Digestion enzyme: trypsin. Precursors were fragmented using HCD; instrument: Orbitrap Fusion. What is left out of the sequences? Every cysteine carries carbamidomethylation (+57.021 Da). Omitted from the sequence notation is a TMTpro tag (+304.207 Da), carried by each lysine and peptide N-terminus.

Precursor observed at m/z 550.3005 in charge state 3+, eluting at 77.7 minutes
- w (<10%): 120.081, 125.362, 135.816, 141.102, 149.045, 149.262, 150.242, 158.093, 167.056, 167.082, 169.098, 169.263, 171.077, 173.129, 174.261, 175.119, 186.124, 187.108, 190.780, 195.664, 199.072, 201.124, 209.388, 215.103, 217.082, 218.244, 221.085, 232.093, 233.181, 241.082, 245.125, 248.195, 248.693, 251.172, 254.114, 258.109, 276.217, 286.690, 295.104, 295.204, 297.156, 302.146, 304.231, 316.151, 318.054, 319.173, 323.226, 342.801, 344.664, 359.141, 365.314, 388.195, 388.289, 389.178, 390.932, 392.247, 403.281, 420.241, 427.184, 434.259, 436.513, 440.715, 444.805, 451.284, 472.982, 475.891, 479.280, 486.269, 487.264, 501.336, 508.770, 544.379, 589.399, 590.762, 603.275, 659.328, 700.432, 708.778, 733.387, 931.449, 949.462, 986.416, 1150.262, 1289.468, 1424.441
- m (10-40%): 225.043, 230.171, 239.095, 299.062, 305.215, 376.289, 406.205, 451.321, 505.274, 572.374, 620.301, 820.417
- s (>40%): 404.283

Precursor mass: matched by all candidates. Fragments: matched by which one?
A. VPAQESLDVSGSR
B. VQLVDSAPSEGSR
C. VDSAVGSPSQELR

The peptide is VPAQESLDVSGSR (A). b and y ions matched to peaks: 12 for A, 3 for B and 2 for C.

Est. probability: 99%
Labelled peaks: {"internal PA-CO": 141.102, "y1-NH3": 158.093, "internal PA": 169.098, "internal SL-CO": 173.129, "y1": 175.119, "internal VS": 187.108, "internal ES-H2O": 199.072, "internal SL": 201.124, "internal DV": 215.103, "internal ES": 217.082, "internal SGS": 232.093, "y2-NH3": 245.125, "internal QE": 258.109, "internal PAQ": 297.156, "y3-NH3": 302.146, "tag ion": 305.215, "internal SLD": 316.151, "y3": 319.173, "a1": 376.289, "y4-H2O": 388.195, "y4-NH3": 389.178, "b1": 404.283, "y4": 406.205, "y5-H2O": 487.264, "b2": 501.336, "y5": 505.274, "a3": 544.379, "b3": 572.374, "y6-NH3": 603.275, "y6": 620.301, "b4": 700.432, "y7": 733.387, "y8": 820.417, "y9-H2O": 931.449, "y9": 949.462}